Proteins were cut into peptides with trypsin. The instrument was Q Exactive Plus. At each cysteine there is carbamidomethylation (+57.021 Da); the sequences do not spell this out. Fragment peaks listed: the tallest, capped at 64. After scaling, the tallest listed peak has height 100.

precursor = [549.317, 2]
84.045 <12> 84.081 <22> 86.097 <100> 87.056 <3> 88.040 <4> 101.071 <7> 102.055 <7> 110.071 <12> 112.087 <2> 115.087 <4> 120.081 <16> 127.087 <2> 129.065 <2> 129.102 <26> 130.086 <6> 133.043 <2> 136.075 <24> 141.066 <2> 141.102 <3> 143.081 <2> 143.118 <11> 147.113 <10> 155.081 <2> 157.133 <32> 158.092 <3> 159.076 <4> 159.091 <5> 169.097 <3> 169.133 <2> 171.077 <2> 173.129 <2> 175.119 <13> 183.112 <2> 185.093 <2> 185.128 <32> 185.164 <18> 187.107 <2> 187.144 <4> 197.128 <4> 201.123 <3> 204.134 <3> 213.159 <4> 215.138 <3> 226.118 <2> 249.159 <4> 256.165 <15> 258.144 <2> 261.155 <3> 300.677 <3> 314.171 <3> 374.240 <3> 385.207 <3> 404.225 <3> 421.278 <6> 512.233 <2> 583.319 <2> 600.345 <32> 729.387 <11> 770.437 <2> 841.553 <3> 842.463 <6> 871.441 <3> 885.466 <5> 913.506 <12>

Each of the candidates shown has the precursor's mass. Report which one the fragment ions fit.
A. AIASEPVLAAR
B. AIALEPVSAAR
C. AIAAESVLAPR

Pick B, AIALEPVSAAR.

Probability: 0.99
Interpreted peaks:
- E-H2O immonium, 84.045
- L/I immonium, 86.097
- E immonium, 102.055
- R-NH3 immonium, 112.087
- AA-CO internal, 115.087
- SA-H2O internal, 141.066
- AA internal, 143.081
- a2, 157.133
- y1-NH3, 158.092
- SA internal, 159.076
- VS-H2O internal, 169.097
- PV-CO internal, 169.133
- y1, 175.119
- b2, 185.128
- VS internal, 187.107
- PV internal, 197.128
- b3, 256.165
- VSA internal, 258.144
- y6^2, 300.677
- ALE internal, 314.171
- y4, 404.225
- y6-NH3, 583.319
- y6, 600.345
- y7, 729.387
- y8, 842.463
- y9, 913.506